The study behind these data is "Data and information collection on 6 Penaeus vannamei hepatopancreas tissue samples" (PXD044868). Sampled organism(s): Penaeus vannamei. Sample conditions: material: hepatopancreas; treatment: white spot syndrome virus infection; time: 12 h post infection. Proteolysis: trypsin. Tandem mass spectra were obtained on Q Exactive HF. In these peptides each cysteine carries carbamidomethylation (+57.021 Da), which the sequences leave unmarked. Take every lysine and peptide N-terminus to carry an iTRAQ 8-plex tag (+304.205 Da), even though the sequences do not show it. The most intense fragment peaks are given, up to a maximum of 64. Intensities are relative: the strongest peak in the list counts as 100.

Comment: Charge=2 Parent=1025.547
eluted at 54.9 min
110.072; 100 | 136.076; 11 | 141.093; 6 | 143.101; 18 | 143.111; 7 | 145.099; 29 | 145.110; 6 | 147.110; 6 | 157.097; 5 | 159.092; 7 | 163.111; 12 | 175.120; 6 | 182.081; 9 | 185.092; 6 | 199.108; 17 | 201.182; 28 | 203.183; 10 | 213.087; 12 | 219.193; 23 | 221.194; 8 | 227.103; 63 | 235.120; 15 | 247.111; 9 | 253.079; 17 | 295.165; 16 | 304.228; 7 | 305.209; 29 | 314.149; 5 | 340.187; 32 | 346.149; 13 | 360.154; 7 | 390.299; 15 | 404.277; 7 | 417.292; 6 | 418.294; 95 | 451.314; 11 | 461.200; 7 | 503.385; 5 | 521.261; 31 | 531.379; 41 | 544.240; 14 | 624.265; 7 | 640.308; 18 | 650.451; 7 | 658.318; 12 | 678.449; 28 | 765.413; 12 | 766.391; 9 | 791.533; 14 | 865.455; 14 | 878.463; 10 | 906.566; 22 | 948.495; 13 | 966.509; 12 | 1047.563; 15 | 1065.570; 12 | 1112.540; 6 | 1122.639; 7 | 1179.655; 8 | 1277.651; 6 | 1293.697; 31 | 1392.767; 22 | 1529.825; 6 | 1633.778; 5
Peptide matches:
  ILFLDSEGNVHPELY (99%)
Bond coverage: 12 of 14; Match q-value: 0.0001; Protein match: Thioredoxin domain-containing protein 12 (C7M84_016523, A0A423SMS1); Species: Penaeus vannamei; Observed mass: 2049.079 Da; Cleavage: one end was not made by the enzyme; Order not fixed by the main ion series: S6-E7, P12-E13
Fragment matches: 110.07 (imm H); 136.08 (imm Y); 182.08 (y1); 199.11 (PE-CO internal); 227.10 (PE internal); 235.12 (HP internal); 295.17 (y2); 340.19 (PEL internal); 390.30 (a1); 418.29 (b1); 503.39 (a2); 521.26 (y4); 531.38 (b2); 640.31 (y5-H2O); 650.45 (a3); 658.32 (y5); 678.45 (b3); 765.41 (b11^2); 791.53 (b4); 878.46 (b13^2); 906.57 (b5); 1122.64 (b7); 1179.66 (b8); 1293.70 (b9); 1392.77 (b10); 1529.83 (b11)